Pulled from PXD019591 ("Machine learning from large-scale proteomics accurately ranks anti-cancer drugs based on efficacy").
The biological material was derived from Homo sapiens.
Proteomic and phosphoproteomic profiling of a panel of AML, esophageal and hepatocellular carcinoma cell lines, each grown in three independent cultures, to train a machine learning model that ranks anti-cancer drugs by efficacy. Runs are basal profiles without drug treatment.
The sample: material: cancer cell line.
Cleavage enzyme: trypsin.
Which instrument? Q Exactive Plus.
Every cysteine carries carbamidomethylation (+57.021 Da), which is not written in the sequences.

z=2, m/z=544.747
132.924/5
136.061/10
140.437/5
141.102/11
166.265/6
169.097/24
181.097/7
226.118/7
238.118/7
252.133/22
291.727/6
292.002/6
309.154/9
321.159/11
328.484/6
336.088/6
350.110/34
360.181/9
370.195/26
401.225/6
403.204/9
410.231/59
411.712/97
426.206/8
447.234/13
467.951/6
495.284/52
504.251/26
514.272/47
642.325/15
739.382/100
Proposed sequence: PAT[+79.9663]PQGGGAPR
Match confidence: 0.85
Mods: phosphorylation on T3 | Elemental formula: C42H70N15O17P | Bonds covered: 4 of 10 | Residues whose order the peaks leave open: P1-A2, G6-R11
Interpreted peaks:
y6 514.272
y7 642.325
y8 739.382
y8^2+ 370.195
b2 169.097
b3 350.110
y9-98^2+ 411.712
y10-98^2+ 447.234
b3-98 252.133
a2 141.102
int PQ 226.118